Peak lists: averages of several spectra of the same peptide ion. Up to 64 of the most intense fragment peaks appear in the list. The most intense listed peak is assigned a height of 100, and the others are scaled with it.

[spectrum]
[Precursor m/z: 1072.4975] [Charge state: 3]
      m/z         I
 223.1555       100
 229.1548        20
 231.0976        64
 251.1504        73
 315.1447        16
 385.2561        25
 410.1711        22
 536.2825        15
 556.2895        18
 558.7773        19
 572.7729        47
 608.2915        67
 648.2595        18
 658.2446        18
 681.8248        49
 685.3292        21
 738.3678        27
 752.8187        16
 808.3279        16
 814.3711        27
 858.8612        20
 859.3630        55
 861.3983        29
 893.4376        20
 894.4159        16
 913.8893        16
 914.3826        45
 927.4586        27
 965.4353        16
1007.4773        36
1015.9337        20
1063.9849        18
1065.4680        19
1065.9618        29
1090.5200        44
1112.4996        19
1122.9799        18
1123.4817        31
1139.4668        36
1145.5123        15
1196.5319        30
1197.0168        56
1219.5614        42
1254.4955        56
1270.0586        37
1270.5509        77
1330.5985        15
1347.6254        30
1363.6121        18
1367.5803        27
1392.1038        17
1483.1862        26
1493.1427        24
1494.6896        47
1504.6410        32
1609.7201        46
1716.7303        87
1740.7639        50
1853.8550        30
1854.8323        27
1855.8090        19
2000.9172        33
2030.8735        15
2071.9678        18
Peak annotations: y4 556.2895, y5 +E 685.3292, y6 +E 814.3711, y7 +L 927.4586, y8 +Y 1090.5200, y9 +E 1219.5614, y10 +Q 1347.6254, y11 +F 1494.6896, y12 +D 1609.7201, y13 +M 1740.7639, y14 +L 1853.8550, y15 +F 2000.9172, y16 +A 2071.9678, y24++ 1483.1862, b2 +HI 251.1504, b5 +GLD 536.2825, b8 +ELD 893.4376, b9 +N 1007.4773, b10++ +H 572.7729, b11++ +A 608.2915, b12++ +F 681.8248, b13++ +L 738.3678, b15++ +MD 861.3983, b22++ 1330.5985, a2 223.1555, y14 M+1 1854.8323, y14 M+2 1855.8090
Sequence: HIGLDELDNHAFLMDFQEYLEEFYAR
Match probability: 0.99
Alternative assignments: none
Molecular formula: C147H207N35O45S
Matched intensity: 48%
Bond coverage: 17 of 25
From protein: Chromosome partition protein MukE (mukE, P22524)
Residues: 35-60

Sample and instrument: Sample origin: Escherichia coli. Fragmentation type: HCD.